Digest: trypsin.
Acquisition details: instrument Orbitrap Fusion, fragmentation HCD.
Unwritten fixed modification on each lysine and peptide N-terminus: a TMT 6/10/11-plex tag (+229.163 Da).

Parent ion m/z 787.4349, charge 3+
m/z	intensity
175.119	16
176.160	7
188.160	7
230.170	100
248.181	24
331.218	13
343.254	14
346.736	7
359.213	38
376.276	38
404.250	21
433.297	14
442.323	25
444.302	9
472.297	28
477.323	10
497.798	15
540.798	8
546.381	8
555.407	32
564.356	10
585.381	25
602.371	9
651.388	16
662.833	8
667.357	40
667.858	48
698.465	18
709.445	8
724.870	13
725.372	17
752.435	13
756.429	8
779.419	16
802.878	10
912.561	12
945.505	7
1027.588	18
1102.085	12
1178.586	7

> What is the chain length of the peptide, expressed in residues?
It has 16 residues.

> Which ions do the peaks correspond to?
376.276 (y1 +K); 433.297 (y2 +G); 546.381 (y3 +L); 709.445 (y4 +Y); 497.798 (y6 2+ +RE); 667.357 (y9 2+ +HSD); 724.870 (y10 2+ +D); 359.213 (b1 +E); 472.297 (b2 +I); 585.381 (b3 +I); 698.465 (b4 +L); 912.561 (b6 +VD); 1027.588 (b7 +D); 331.218 (a1); 444.302 (a2); 230.170 (tag ion); 667.858 (y9 2+ isotope); 725.372 (y10 2+ isotope)

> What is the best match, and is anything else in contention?
1) EIILVDDHSDREYLGK	very strong, 99%